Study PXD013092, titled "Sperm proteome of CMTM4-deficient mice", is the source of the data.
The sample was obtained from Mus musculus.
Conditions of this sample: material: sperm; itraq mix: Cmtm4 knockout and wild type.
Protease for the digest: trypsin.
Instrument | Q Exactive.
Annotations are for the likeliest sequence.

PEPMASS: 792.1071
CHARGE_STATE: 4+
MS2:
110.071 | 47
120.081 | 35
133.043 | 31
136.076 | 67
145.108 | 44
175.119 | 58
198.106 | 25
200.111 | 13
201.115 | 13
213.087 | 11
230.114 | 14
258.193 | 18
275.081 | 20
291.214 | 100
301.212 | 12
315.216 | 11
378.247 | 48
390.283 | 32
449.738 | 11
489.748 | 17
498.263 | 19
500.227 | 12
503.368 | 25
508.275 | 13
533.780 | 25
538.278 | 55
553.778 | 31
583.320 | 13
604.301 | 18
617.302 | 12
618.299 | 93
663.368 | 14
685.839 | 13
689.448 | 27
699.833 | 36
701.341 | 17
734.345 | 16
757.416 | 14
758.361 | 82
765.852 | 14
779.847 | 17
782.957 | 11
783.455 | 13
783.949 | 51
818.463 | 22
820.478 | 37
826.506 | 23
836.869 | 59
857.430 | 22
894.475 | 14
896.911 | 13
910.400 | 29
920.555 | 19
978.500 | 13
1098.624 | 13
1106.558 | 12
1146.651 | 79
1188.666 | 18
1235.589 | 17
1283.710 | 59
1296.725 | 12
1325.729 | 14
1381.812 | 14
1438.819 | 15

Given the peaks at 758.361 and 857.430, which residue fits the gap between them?
The difference is 99.069, which corresponds to valine (V), residue mass 99.068.

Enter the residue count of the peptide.
The peptide has 22 residues.

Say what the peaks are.
- imm F, 120.081
- imm C(cam), 133.043
- imm Y, 136.076
- intact tag, 145.108
- int(TQ), 230.114
- int(C(cam)N), 275.081
- y1, 291.214
- y2, 378.247
- b6++, 489.748
- y3, 538.278
- b7++, 553.778
- b8++, 618.299
- b9++, 699.833
- y4, 701.341
- y5, 758.361
- b10++, 779.847
- b5, 818.463
- b11++, 836.869
- y6, 857.430
- b12++, 910.400
- b6, 978.500
- b7, 1106.558
- b8, 1235.589

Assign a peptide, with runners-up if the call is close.
(itraq4)-K(itraq4)SEGQC(cam)QEYC(cam)NFMETQVGYC(cam)SK(itraq4) (prob. 99%)